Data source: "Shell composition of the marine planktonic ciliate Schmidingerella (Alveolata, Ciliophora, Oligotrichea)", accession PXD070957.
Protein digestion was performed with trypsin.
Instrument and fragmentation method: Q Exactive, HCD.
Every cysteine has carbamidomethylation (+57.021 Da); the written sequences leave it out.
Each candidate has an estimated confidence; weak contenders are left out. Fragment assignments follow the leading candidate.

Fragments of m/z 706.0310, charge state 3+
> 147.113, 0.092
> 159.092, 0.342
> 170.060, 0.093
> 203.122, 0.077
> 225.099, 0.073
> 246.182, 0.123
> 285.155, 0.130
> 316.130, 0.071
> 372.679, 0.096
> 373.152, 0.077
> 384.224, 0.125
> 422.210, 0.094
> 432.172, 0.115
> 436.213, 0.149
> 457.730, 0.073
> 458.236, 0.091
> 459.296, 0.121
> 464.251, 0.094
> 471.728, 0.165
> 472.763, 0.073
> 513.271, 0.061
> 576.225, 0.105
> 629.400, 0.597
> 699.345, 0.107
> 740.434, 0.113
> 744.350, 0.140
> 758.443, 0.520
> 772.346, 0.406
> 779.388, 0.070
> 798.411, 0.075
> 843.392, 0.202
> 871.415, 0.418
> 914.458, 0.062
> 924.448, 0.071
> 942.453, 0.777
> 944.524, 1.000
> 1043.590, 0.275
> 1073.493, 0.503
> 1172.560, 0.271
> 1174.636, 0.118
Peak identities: 147.113 y1; 159.092 W immonium; 225.099 int(HS); 246.182 y2; 285.155 int(GLN); 316.130 int(WE); 373.152 int(WEG); 384.224 int(GLNV); 432.172 b3; 436.213 b8++; 459.296 y4; 464.251 y8-NH3++; 471.728 b9++; 472.763 y8++; 576.225 b5; 629.400 y6; 740.434 y7-H2O; 744.350 b13++; 758.443 y7; 772.346 b7; 871.415 b8; 914.458 a9; 924.448 b9-H2O; 942.453 b9; 944.524 y8; 1043.590 y9; 1073.493 b10; 1172.560 b11; 1174.636 y10
Candidate: YMHSGPVVAMVWEGLNVVK - 99%
Calculated mass: 2115.0645 Da | Precursor error: +3.1 ppm | Bond coverage: 12 of 18 | Observed mass: 2115.071 Da | Residues whose order the peaks leave open: Y1-H3, S4-G5, P6-V7, G14-L15, N16-V17